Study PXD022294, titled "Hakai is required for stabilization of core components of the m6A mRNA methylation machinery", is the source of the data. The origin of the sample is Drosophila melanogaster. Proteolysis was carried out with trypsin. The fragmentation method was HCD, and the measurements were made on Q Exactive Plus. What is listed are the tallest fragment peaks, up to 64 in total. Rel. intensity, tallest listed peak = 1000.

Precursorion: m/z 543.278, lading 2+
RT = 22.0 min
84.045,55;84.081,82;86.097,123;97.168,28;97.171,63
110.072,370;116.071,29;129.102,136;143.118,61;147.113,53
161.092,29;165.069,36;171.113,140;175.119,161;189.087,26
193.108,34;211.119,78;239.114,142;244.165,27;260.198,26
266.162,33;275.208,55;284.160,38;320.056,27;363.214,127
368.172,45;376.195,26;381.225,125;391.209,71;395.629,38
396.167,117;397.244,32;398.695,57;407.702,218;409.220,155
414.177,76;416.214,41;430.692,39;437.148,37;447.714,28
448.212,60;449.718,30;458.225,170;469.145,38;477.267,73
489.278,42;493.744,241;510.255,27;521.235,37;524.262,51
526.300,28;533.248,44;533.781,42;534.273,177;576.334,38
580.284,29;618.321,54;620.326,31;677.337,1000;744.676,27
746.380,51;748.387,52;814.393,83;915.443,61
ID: VATHPNYQR - firm
Modified residues: none; Formula: C47H72N16O14; Share of listed intensity explained: 61%; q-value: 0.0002; From protein: RNA cytidine acetyltransferase (l(1)G0020, Q9W3C1); Position in protein: 601-609; Precursor neutral mass: 1084.541 Da; Order taken from the database: N6-Q8
Fragment assignments:
84.045,55 immonium Q-NH3;84.081,82 unknown;86.097,123 unknown;97.168,28 unknown;97.171,63 unknown
110.072,370 immonium H;116.071,29 unknown;129.102,136 unknown;143.118,61 a2;147.113,53 unknown
161.092,29 unknown;165.069,36 unknown;171.113,140 b2;175.119,161 y1;189.087,26 unknown
193.108,34 unknown;211.119,78 int TH-CO;239.114,142 int TH;244.165,27 a3;260.198,26 unknown
266.162,33 unknown;275.208,55 unknown;284.160,38 unknown;320.056,27 unknown;363.214,127 unknown
368.172,45 unknown;376.195,26 unknown;381.225,125 a4;391.209,71 b4-H2O;395.629,38 unknown
396.167,117 unknown;397.244,32 unknown;398.695,57 unknown;407.702,218 y6^2+;409.220,155 b4
414.177,76 unknown;416.214,41 unknown;430.692,39 unknown;437.148,37 unknown;447.714,28 b8-NH3^2+
448.212,60 unknown;449.718,30 unknown;458.225,170 y7^2+;469.145,38 unknown;477.267,73 unknown
489.278,42 unknown;493.744,241 y8^2+;510.255,27 unknown;521.235,37 unknown;524.262,51 unknown
526.300,28 unknown;533.248,44 unknown;533.781,42 unknown;534.273,177 precursor-H2O^2+;576.334,38 unknown
580.284,29 y4;618.321,54 unknown;620.326,31 unknown;677.337,1000 y5;744.676,27 unknown
746.380,51 unknown;748.387,52 unknown;814.393,83 y6;915.443,61 y7